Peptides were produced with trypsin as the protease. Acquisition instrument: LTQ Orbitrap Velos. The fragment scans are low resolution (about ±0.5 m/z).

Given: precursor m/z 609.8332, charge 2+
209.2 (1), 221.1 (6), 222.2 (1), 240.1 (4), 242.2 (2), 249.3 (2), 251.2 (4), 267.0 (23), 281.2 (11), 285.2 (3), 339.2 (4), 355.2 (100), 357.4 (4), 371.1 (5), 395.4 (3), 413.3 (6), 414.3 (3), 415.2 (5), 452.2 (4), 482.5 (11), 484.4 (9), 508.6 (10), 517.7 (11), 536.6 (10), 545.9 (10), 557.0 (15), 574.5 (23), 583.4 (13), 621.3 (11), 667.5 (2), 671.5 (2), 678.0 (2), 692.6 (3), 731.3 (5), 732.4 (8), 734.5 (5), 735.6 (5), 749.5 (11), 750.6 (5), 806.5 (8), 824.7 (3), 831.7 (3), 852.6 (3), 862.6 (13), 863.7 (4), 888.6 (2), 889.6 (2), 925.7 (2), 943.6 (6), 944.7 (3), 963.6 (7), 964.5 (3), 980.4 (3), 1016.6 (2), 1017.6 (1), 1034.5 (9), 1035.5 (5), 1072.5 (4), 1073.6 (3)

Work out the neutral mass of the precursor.
1217.652 Da, found by subtracting 1.00728 from the m/z and multiplying the difference by 2.

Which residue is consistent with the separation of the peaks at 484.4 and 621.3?
The difference is 136.9, which corresponds to histidine (H), residue mass 137.1.

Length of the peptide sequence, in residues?
11 residues long.

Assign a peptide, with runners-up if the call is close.
ALATLQHAHEK - near certain, 99%

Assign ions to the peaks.
413.3 [y3], 484.4 [y4], 621.3 [y5], 749.5 [y6], 862.6 [y7], 963.6 [y8], 482.5 [y8++], 1034.5 [y9], 574.5 [y10++], 357.4 [b4], 806.5 [b8], 943.6 [b9], 1072.5 [b10], 732.4 [y6-NH3], 1016.6 [y9-H2O], 339.2 [b4-H2O], 925.7 [b9-H2O], 750.6 [y6 isotope], 863.7 [y7 isotope], 944.7 [b9 isotope], 964.5 [y8 isotope], 1035.5 [y9 isotope], 1073.6 [b10 isotope]

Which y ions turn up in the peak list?
y3, y4, y5, y6, y7, y8, y9 and y10.

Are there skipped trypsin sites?
No site was missed.

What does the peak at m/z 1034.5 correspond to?
Peak at m/z 1034.5, assigned y9: the last 9 residues (ATLQHAHEK), charge 1+.